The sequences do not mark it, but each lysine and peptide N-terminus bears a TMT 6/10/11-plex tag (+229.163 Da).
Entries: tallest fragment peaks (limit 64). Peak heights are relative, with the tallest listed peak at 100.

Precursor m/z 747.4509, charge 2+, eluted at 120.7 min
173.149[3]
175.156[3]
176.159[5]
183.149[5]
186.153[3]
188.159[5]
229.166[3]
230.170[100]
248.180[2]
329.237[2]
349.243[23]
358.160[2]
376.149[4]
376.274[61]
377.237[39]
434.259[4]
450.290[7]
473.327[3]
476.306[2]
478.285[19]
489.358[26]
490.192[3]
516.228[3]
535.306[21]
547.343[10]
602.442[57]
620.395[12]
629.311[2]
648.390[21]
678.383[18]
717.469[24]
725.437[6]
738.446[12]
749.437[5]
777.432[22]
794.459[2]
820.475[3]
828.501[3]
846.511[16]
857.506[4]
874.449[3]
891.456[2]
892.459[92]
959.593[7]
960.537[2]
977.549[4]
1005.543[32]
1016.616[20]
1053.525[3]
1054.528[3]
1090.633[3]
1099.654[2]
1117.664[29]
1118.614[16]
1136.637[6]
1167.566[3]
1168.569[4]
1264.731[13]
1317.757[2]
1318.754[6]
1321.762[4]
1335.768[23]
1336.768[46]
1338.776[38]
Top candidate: FTGLEDLLK
Assignment confidence: 0.99
PTMs: only the fixed ones; Monoisotopic mass: 1492.8907 Da; Precursor mass error: -2.3 ppm; Backbone bonds with an ion: 8 of 8; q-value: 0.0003; Protein match: E3 SUMO-protein ligase RanBP2 (Nup358, A0A0B4K7J2); Protein positions: 895-903; Protein's organism: Drosophila melanogaster; Residues whose order the peaks leave open: none
Peak identities:
230.170 whole tag
349.243 a1
358.160 internal LED
376.274 y1
377.237 b1
450.290 a2
478.285 b2
489.358 y2
535.306 b3
602.442 y3
620.395 a4
648.390 b4
717.469 y4
738.446 precursor-H2O++
749.437 a5
777.432 b5
828.501 y5-H2O
846.511 y5
874.449 b6-H2O
892.459 b6
959.593 y6
977.549 a7
1005.543 b7
1016.616 y7
1099.654 y8-H2O
1117.664 y8

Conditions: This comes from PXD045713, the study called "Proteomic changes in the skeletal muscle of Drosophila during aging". The sample originates from Drosophila melanogaster. The sample: run type: fraction series; strain: w1118; material: thorax (skeletal muscle), male; mixed conditions: age 1 week and 8 weeks; fraction: 4. The proteins had been digested by trypsin. The instrument was Orbitrap Fusion, and the fragmentation method was HCD.